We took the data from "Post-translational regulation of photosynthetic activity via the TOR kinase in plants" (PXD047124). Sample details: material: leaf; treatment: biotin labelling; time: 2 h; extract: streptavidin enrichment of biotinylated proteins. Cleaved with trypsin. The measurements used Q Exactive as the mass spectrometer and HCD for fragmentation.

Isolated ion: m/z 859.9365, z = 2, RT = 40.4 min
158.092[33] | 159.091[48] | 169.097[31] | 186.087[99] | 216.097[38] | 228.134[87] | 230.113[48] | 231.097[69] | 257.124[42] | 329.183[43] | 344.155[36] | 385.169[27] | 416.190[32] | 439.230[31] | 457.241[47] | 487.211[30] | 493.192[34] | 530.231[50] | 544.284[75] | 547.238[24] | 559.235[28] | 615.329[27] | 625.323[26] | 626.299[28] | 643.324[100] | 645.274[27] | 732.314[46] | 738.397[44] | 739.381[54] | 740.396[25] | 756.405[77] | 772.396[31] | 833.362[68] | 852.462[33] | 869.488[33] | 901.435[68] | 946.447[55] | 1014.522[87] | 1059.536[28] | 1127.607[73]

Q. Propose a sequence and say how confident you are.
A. TEFDVIIEEVPSNAR 99%

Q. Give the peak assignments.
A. y_1-NH3+ (158.092), b_2+ (231.097), b_4+ (493.192), y_5+ (544.284), y_7+ (772.396), y_8+ (901.435), y_9+ (1014.522), y_10+ (1127.607)

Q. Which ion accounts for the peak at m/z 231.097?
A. m/z 231.097 represents b_2+, namely the first 2 residues (TE), charge 1+.